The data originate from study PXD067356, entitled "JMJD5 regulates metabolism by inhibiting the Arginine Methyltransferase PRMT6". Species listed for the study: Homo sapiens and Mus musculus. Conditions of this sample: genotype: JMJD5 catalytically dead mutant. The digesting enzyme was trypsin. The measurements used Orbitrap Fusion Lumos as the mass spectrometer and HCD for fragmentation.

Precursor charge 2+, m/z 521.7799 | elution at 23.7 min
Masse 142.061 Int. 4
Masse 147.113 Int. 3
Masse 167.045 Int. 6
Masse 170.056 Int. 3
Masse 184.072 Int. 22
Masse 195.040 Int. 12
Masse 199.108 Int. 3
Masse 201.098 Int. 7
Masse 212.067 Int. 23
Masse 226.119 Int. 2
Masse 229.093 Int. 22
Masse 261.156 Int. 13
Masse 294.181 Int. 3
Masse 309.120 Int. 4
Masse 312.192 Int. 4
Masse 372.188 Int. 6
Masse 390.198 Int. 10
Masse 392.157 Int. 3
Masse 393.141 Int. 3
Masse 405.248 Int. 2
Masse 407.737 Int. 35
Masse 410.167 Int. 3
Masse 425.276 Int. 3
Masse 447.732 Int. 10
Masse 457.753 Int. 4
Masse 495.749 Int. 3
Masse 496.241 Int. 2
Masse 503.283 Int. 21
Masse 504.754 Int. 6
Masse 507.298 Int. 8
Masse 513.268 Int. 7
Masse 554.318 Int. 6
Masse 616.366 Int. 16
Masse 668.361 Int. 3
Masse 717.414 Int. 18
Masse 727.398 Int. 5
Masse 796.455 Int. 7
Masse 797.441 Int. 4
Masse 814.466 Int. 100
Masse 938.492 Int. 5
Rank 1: NNPTLLENK
Chance of being right: 99%
Elemental formula: C44H75N13O16
Mass error: -0.2 ppm
Protein match: Cyclin-D-binding Myb-like transcription factor 1 (DMTF1, Q9Y222)
Protein's organism: Homo sapiens
Peak annotations: {"y7+": 814.466, "y7++": 407.737, "b2-NH3+": 212.067, "b2+": 229.093, "y4+": 503.283, "y6+": 717.414, "y5+": 616.366, "y2+": 261.156, "y3+": 390.198, "y7-H2O+": 796.455, "p-NH3++": 513.268, "a2+": 201.098, "int PTLLE": 554.318, "y3-H2O+": 372.188, "b3-NH3+": 309.120, "int PTL": 312.192, "y7-NH3+": 797.441, "int PTL-H2O": 294.181, "y1+": 147.113, "int PTLL": 425.276, "int PTLLEN": 668.361, "int PT": 199.108, "b4-NH3+": 410.167}